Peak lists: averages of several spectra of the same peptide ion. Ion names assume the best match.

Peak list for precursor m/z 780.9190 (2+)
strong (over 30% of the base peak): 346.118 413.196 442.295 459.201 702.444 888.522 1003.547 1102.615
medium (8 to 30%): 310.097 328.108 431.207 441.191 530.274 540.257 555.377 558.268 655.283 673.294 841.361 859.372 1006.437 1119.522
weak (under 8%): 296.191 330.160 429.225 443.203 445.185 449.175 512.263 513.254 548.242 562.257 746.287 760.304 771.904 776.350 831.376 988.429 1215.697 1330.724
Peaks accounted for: PVV internal 296.191; b(3)-H2O 328.108; TDI internal 330.160; b(3) 346.118; TDIV internal 429.225; a(4) 431.207; b(4)-H2O 441.191; y(4) 442.295; DIVD internal 443.203; DWF internal 449.175; b(4) 459.201; a(5) 530.274; b(5)-H2O 540.257; VDWF internal 548.242; y(5) 555.377; b(5) 558.268; DWFI internal 562.257; b(6)-H2O 655.283; b(6) 673.294; y(6) 702.444; precursor-H2O++ 771.904; a(7) 831.376; b(7)-H2O 841.361; b(7) 859.372; y(7) 888.522; b(8)-H2O 988.429; y(8) 1003.547; b(8) 1006.437; y(9) 1102.615; b(9) 1119.522; y(10) 1215.697; y(11) 1330.724
Interpretation: ETDIVDWFIPVVK (confidence 0.99)
Elemental formula: C75H113N15O21
Explained intensity: 91%
Order not fixed by the main ion series: E1-T2, P10-K13

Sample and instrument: Sample organism: Zea mays. Precursors were fragmented using CID.